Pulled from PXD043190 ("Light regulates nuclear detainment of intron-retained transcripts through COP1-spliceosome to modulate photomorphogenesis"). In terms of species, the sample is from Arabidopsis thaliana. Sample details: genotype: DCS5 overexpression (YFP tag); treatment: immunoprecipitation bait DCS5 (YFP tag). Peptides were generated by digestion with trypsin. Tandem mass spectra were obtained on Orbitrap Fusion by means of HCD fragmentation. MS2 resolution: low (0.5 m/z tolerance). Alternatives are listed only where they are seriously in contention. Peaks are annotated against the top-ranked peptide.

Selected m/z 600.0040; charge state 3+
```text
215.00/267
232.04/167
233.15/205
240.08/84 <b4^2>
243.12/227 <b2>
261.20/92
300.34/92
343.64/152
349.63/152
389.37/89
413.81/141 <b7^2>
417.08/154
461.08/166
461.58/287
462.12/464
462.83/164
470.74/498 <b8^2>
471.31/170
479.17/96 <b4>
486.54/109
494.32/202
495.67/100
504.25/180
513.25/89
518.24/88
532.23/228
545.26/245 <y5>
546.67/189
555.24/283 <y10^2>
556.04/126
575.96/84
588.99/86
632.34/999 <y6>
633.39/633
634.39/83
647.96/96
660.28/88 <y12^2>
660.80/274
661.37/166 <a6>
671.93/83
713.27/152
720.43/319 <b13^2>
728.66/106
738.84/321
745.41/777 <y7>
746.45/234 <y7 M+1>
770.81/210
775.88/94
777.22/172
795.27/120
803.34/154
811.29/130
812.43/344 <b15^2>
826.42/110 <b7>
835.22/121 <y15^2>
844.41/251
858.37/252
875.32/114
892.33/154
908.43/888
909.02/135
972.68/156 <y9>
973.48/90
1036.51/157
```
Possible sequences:
  ELVHPIHNLLSGELAR | 0.99
PTMs: none; Calculated mass: 1796.9897 Da; Bond coverage: 11 of 15; Precursor neutral mass: 1796.990 Da